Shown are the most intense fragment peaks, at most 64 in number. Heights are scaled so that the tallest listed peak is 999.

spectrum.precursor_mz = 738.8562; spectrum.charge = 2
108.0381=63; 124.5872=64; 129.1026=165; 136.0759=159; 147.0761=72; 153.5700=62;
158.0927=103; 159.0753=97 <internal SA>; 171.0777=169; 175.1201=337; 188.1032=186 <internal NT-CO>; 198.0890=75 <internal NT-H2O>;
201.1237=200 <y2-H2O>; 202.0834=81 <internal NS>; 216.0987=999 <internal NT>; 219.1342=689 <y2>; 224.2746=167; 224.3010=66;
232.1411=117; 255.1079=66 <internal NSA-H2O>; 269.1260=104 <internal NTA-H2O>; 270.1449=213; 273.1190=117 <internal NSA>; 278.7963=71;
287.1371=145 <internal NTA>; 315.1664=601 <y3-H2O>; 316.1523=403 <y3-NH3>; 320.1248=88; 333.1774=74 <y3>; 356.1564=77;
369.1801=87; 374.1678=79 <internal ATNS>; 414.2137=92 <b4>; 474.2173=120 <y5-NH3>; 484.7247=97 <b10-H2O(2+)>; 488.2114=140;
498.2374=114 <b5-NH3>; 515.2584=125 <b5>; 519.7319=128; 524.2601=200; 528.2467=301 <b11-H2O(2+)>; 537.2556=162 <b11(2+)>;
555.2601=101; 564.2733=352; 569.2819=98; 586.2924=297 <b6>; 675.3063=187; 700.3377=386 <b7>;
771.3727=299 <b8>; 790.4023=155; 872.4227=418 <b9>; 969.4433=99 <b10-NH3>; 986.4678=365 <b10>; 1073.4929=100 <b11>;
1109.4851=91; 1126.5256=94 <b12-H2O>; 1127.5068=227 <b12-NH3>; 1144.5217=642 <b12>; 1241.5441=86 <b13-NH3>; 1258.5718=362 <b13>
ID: KGNNTANATNSANTV
Conf.: 99%
Chemical formula: C57H97N21O25
Share of listed intensity explained: 70%
Taxon: Saccharomyces cerevisiae
Observed mass: 1475.698 Da
Peptide ends: one end was not made by the enzyme

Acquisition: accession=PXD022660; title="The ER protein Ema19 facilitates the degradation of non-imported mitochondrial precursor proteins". Species listed for the study: Chlamydomonas reinhardtii and Saccharomyces cerevisiae. Sample details: material: cell lysate; medium: full medium with 2% glucose; extract: GFP-Trap co-immunoprecipitation, on-bead tryptic digest. The peptides come from proteins digested with trypsin. Data were collected on Q Exactive HF. The software merged each recognised isotope cluster into one peak at charge 1.